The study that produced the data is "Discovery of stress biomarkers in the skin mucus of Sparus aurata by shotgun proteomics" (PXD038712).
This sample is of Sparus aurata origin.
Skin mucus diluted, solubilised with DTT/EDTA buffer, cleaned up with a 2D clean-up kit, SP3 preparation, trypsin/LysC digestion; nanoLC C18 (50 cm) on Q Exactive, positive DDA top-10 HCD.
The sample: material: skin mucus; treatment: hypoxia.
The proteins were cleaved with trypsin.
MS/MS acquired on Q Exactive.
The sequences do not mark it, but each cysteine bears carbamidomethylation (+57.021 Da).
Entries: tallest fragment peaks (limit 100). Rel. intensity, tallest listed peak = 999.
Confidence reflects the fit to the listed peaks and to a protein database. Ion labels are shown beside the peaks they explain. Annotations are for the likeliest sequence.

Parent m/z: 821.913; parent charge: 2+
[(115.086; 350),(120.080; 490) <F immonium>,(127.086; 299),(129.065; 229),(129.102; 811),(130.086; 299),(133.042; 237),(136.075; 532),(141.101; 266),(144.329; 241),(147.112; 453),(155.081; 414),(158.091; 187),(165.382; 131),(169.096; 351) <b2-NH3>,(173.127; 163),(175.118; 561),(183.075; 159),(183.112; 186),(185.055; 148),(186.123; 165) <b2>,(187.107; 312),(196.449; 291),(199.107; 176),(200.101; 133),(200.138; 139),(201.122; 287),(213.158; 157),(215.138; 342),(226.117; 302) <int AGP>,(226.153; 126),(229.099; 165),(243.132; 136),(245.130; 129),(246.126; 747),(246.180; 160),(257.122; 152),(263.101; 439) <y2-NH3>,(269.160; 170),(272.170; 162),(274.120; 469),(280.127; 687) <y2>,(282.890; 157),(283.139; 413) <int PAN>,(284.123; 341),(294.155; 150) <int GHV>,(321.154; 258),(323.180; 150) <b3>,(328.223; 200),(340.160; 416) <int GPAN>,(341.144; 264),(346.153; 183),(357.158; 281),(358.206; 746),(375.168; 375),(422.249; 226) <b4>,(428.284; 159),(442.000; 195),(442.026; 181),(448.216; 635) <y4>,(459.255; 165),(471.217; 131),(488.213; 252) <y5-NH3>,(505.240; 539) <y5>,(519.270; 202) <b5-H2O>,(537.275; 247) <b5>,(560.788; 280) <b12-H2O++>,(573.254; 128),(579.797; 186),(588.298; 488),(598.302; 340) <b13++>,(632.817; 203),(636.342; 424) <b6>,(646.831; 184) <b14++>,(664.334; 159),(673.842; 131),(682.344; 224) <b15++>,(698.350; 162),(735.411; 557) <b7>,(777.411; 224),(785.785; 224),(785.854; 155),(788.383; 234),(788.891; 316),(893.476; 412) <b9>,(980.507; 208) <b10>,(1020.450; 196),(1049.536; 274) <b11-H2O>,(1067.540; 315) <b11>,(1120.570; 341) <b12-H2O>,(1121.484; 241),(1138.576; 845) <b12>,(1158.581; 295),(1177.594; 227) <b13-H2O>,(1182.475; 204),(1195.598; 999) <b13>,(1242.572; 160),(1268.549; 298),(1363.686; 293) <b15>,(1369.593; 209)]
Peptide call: KGHVDVVSASSAGPANF
P(correct): 99%
Modifications: none | Matched intensity: 39% | Cleavages seen: 13 of 16 | From protein: Calpastatin (cast, A0A671UB59) | Position in protein: 321-337 | Taxon: Sparus aurata | Cleavage: one end was not made by the enzyme | Residues the ladder does not order: K1-G2, S8-A9, N16-F17